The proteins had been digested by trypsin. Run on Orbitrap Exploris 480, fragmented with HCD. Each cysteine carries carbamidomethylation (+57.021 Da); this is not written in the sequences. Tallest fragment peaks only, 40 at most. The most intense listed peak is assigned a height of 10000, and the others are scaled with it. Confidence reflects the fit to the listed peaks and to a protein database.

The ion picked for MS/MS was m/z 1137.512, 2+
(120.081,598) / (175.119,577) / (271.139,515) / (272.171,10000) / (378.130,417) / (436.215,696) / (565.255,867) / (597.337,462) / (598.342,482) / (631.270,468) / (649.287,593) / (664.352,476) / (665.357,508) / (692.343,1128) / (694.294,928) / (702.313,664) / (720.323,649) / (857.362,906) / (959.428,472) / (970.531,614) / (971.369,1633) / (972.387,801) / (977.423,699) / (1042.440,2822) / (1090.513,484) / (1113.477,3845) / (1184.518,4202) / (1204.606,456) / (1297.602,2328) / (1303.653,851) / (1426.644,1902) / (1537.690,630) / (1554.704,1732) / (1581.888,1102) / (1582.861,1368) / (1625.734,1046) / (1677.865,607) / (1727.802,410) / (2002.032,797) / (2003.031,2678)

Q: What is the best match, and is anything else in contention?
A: GLFDDTAQELAAANYEESSSR (0.99)

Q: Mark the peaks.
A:
120.081	imm(F)
175.119	y1
378.130	int FDD
436.215	y4
565.255	y5
631.270	b6-H2O
649.287	b6
694.294	y6
702.313	b7-H2O
720.323	b7
857.362	y7
977.423	b9
1042.440	y9
1090.513	b10
1113.477	y10
1184.518	y11
1297.602	y12
1426.644	y13
1537.690	y14-NH3
1554.704	y14
1625.734	y15
Likely also present: AAQVANHPVWEVPYLPIDPR/2 at m/z 1136.60, with b3 271.139, y2 272.171, y5 597.337, b7 692.343, y8 970.531